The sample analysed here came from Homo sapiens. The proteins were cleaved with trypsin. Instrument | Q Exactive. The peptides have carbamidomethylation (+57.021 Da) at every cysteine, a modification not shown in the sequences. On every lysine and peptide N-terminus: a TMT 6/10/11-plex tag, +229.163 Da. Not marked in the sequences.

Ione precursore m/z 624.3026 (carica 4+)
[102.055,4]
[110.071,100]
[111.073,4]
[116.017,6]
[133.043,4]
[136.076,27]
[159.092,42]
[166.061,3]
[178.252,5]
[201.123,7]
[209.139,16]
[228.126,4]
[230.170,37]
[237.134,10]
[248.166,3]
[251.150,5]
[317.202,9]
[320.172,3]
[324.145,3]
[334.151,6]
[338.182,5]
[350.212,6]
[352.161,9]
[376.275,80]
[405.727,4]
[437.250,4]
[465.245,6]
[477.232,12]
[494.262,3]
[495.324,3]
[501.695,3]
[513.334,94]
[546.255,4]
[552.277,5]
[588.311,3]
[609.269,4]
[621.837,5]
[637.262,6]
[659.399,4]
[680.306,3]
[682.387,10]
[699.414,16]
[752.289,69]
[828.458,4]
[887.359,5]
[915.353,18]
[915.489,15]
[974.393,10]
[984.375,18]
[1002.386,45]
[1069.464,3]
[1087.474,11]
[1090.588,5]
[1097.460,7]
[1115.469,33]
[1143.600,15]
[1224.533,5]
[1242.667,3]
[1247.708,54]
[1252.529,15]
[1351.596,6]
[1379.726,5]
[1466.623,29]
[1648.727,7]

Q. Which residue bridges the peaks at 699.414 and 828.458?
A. The gap comes to 129.044. The residue that fits is glutamate (E), residue mass 129.043.

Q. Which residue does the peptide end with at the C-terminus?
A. Lysine, K.

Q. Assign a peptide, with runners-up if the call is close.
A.
#1 SCCDYSLHVDISEWHK | 0.99

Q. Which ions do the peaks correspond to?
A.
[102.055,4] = imm. E
[110.071,100] = imm. H
[111.073,4] = imm. H M+1
[116.017,6] = unassigned
[133.043,4] = imm. C(cam)
[136.076,27] = imm. Y
[159.092,42] = imm. W
[166.061,3] = unassigned
[178.252,5] = unassigned
[201.123,7] = int SL
[209.139,16] = int HV-CO
[228.126,4] = unassigned
[230.170,37] = intact tag
[237.134,10] = int HV
[248.166,3] = unassigned
[251.150,5] = int LH
[317.202,9] = b1
[320.172,3] = int SLH-H2O
[324.145,3] = int WH
[334.151,6] = unassigned
[338.182,5] = int SLH
[350.212,6] = y3 2+
[352.161,9] = int HVD
[376.275,80] = y1
[405.727,4] = y4-H2O 2+
[437.250,4] = int SLHV
[465.245,6] = int LHVD
[477.232,12] = b2
[494.262,3] = unassigned
[495.324,3] = y2-H2O
[501.695,3] = unassigned
[513.334,94] = y2
[546.255,4] = unassigned
[552.277,5] = unassigned
[588.311,3] = unassigned
[609.269,4] = a3
[621.837,5] = y8 2+
[637.262,6] = b3
[659.399,4] = unassigned
[680.306,3] = unassigned
[682.387,10] = y3-NH3
[699.414,16] = y3
[752.289,69] = b4
[828.458,4] = y4
[887.359,5] = a5
[915.353,18] = b5
[915.489,15] = y5
[974.393,10] = a6
[984.375,18] = b6-H2O
[1002.386,45] = b6
[1069.464,3] = unassigned
[1087.474,11] = a7
[1090.588,5] = unassigned
[1097.460,7] = b7-H2O
[1115.469,33] = b7
[1143.600,15] = y7
[1224.533,5] = a8
[1242.667,3] = y8
[1247.708,54] = unassigned
[1252.529,15] = b8
[1351.596,6] = b9
[1379.726,5] = y9
[1466.623,29] = b10
[1648.727,7] = b12-H2O

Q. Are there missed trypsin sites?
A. Zero.

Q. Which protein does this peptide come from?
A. Dihydropyrimidinase-related protein 2 (DPYSL2, Q16555), residues 131 to 146.